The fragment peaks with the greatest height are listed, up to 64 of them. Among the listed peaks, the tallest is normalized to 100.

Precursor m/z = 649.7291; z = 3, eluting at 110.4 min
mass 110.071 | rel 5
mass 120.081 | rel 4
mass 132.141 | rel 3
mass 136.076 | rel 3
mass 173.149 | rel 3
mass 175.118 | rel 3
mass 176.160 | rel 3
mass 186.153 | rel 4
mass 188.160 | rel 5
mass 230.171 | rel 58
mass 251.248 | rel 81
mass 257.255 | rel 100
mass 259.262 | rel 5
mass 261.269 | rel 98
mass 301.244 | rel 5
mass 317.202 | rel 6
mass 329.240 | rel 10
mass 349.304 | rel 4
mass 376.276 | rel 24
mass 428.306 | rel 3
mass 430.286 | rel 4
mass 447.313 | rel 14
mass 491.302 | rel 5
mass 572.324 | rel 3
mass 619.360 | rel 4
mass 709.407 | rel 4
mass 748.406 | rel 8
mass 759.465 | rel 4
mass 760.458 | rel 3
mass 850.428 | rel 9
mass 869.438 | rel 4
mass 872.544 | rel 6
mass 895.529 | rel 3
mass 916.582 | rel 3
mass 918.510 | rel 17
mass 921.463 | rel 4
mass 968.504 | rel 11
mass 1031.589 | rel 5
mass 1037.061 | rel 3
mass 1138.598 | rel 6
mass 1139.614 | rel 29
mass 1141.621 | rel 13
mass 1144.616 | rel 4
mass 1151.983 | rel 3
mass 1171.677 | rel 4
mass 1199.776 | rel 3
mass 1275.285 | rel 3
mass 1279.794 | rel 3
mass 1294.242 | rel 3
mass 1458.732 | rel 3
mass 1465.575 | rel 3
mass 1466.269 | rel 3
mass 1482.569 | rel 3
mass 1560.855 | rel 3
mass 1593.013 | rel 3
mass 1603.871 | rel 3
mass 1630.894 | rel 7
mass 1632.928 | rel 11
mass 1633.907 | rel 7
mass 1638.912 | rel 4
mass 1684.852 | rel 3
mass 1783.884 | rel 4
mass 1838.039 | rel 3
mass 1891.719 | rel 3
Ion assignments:
m/z 376.276: y1
m/z 491.302: y2
m/z 619.360: y3
m/z 748.406: y4
m/z 918.510: y6
m/z 1031.589: y7
m/z 317.202: b1
m/z 430.286: b2
m/z 916.582: b4
m/z 1199.776: b7
m/z 230.171: tag ion
First choice: (+229.16)-SLK(+229.16)EIGLEQDK(+229.16)
Probability: 0.90
PTMs: a TMT 6/10/11-plex tag on the N-terminus, a TMT 6/10/11-plex tag on K3 and a TMT 6/10/11-plex tag on K11 | Formula: C78[13C]12H154N17[15N]3O26 | Error: -0.1 ppm | Matched intensity: 20% | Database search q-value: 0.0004 | Taxon: Mytilus galloprovincialis

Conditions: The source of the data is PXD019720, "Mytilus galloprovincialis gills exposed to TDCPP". Sample: Mytilus galloprovincialis. The sample: run type: fraction series; material: gills; mixed conditions: control, solvent control (acetone) and TDCPP 10 µg/L at 7 and 28 days; extract: high pH reversed-phase peptide fraction; fraction: fraction 5. Protease for the digest: trypsin. The instrument in this experiment was LTQ Orbitrap Elite.